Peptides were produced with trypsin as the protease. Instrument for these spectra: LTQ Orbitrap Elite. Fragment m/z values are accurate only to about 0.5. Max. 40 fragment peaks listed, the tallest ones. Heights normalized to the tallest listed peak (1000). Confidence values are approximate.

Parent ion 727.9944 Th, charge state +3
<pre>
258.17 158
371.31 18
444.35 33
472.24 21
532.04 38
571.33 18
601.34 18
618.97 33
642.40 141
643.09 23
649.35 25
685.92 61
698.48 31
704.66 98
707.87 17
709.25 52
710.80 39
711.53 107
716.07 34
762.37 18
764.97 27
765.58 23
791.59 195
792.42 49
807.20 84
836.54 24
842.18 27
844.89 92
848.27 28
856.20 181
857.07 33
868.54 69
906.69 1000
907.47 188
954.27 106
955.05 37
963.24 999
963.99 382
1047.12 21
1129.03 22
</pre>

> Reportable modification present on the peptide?
Yes, carbamidomethylation on C6.

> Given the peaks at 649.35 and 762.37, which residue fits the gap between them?
Peak-to-peak difference 113.02; matches leucine or isoleucine (L/I), residue mass 113.08.

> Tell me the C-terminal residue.
That is arginine (R).

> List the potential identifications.
AWITEC[Carbamidomethyl]GQSSGDKLEDTER
Reliability: near certain, 99%

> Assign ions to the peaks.
258.17 b2; 371.31 b3; 444.35 a4; 472.24 b4; 532.04 y9(2+); 601.34 b5; 618.97 y11(2+); 642.40 y17(3+); 649.35 y5; 704.66 y18(3+); 710.80 b13(2+); 711.53 y13(2+); 762.37 y6; 791.59 y14(2+); 856.20 y15(2+); 906.69 y16(2+); 954.27 y17-18(2+) or y17-17(2+); 963.24 y17(2+); 1047.12 y18-18(2+)